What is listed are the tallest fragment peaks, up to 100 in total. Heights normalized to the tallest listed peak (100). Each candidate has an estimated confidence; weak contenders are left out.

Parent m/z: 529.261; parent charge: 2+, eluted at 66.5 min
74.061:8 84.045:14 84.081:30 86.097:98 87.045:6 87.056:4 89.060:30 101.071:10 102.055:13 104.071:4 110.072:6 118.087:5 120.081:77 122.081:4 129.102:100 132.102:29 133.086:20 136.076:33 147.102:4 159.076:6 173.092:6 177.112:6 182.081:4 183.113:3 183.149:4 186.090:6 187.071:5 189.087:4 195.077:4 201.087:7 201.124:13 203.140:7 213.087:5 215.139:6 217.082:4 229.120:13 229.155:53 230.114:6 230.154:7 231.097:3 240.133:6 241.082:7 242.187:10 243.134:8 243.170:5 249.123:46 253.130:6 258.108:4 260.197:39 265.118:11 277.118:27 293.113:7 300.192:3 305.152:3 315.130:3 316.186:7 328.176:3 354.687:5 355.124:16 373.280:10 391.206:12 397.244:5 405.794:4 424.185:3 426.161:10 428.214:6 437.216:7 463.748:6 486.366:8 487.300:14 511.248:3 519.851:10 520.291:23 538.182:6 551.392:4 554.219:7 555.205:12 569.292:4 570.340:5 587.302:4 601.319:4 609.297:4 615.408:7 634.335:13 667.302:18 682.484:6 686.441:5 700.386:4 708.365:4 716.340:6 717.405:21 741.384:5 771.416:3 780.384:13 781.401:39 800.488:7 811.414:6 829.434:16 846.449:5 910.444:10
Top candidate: FEFM(+15.99)QRAL (prob. 99%)
Modified residues: oxidation on M4 | Calculated mass: 1056.5063 Da | Cleavages seen: 6 of 7 | Protein: NELL2-interacting cell ontogeny regulator 1 (NICOL1, Q5BLP8) | Residues: 54-61 | Taxon: Homo sapiens | Measured neutral mass: 1056.507 Da
Fragment assignments:
86.097 imm L/I
120.081 imm F
249.123 a2
781.401 y6
132.102 y1
277.118 b2
717.405 y6-64
84.045 imm E-18
487.300 y4
102.055 imm E
634.335 y5
391.206 y6^2
910.444 y7
101.071 imm Q
203.140 y2
570.340 y5-64
846.449 y7-64
424.185 b3

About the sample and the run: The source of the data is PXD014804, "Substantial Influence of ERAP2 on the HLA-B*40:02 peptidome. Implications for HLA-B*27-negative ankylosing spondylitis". Sample origin: Homo sapiens. Recorded for this sample: strain: HMy2.C1R transfected with HLA-B*40:02; material: B lymphoblastoid cells; extract: HLA class I-bound peptides (W6/32 immunoaffinity, acid elution). No protease was used to prepare these peptides. Instrument and fragmentation method: Q Exactive, HCD.